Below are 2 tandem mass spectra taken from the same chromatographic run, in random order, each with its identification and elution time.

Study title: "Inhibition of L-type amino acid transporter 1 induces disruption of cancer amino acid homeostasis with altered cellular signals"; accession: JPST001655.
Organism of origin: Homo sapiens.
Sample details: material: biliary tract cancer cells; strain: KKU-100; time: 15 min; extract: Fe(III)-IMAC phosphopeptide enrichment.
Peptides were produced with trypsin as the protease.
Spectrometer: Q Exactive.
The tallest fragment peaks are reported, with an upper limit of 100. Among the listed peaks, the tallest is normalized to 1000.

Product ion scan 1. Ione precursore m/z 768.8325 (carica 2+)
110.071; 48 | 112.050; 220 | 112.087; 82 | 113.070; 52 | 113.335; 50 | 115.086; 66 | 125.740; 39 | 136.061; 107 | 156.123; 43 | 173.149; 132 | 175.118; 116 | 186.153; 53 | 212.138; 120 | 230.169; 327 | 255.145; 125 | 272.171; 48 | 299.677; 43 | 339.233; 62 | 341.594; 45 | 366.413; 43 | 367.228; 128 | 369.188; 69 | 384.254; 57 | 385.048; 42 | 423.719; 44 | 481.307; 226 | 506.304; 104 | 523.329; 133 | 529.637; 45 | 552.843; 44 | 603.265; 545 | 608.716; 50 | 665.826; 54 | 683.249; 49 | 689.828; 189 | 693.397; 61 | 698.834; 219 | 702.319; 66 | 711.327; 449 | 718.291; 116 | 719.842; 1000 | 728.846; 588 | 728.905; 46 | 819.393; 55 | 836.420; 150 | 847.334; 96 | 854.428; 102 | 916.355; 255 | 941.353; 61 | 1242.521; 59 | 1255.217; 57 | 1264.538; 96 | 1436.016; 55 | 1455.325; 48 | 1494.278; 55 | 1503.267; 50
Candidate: [+229.1629]-HRS[+79.9663]EDC[+57.0215]GGGPR
Certainty: 0.99
Assignments:
ion	m/z
imm H	110.071
imm R-17	112.087
y1	175.118
intact tag	230.169
y2-17	255.145
y2	272.171
a1	339.233
b1	367.228
y4-17	369.188
b2-17	506.304
b2	523.329
y6	603.265
y7	718.291
precursor-98^2	719.842
b5-98	836.420
y8	847.334
y9-98	916.355
Elution time: 21.1 minutes

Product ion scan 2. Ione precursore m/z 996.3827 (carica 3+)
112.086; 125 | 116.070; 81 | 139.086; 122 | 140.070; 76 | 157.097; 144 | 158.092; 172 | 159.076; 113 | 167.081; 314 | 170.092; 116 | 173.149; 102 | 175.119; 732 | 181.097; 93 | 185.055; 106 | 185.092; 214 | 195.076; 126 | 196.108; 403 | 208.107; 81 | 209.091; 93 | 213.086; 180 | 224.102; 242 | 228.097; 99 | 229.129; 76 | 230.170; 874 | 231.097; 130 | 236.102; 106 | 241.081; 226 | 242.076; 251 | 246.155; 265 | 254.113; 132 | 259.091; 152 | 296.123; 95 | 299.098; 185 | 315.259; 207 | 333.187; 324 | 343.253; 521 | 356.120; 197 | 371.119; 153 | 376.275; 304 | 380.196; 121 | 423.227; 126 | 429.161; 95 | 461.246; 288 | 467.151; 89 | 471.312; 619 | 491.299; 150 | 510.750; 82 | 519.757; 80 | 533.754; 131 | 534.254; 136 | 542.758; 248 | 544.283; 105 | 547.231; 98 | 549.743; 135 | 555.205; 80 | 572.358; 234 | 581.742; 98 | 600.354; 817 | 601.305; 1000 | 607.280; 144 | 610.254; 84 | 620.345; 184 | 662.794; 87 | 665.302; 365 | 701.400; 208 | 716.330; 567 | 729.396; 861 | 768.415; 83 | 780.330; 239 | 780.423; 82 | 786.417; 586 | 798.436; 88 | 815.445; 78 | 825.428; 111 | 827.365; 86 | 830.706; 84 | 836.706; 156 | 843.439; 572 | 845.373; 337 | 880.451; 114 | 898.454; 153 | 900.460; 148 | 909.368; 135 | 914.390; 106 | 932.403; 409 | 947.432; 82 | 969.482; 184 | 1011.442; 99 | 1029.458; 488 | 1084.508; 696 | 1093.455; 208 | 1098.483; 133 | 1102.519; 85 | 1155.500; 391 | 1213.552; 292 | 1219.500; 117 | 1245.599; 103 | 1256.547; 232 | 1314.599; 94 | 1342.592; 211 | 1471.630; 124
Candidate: [+229.1629]-LQEEGGGS[+79.9663]DEEETGS[+79.9663]PSEDGM[+15.9949]QSAR
Certainty: 0.98
Assignments:
ion	m/z
imm R-17	112.086
internal-PS-28	157.097
y1-17	158.092
internal-TG	159.076
internal-PS-18	167.081
y1	175.119
internal-PS	185.092
internal-ET-18	213.086
y2-17	229.129
intact tag	230.170
internal-ET	231.097
internal-EE-18	241.081
y2	246.155
internal-EE	259.091
a1	315.259
y3	333.187
b1	343.253
internal-PSED	429.161
y4	461.246
b2	471.312
y5-64	544.283
y10^2	547.231
a3	572.358
y11-98^2	581.742
b3	600.354
y6-64	601.305
y12-98^2	610.254
y6	665.302
a4	701.400
y7-64	716.330
b4	729.396
y7	780.330
b5	786.417
a6	815.445
b6-18	825.428
b6	843.439
y8-64	845.373
b7	900.460
y8	909.368
y9-64	932.403
b8-98	969.482
y10-64	1029.458
b9-98	1084.508
y10	1093.455
b10-98	1213.552
y12-98	1219.500
b11-98	1342.592
b12-98	1471.630
Elution time: 49.5 minutes